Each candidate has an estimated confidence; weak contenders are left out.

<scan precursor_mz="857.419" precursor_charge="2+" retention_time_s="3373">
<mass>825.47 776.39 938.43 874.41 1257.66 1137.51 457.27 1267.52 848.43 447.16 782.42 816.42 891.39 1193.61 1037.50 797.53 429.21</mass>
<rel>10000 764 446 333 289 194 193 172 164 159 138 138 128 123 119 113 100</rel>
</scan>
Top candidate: [+229.1629]-AM[+15.9949]EFVDVTESNAR
Assignment confidence: 0.90
Mods: a TMT 6/10/11-plex tag on the N-terminus and oxidation on M2 | Chemical formula: C69[13C]4H117N18[15N]O26S | Intensity explained: 13% | Taxon: Homo sapiens
Explained peaks: 447.16 y4; 776.39 y7; 874.41 y8-NH3; 938.43 b6; 1037.50 b7

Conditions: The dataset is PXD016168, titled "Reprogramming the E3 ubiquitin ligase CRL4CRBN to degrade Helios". Organism of origin: Homo sapiens. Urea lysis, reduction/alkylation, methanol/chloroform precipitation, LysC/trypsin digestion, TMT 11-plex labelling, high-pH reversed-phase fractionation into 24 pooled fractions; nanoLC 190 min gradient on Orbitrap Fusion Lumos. The sample was digested using trypsin. Run on Orbitrap Fusion Lumos, fragmented with CID. Expect fragment mass errors of up to 0.5 m/z.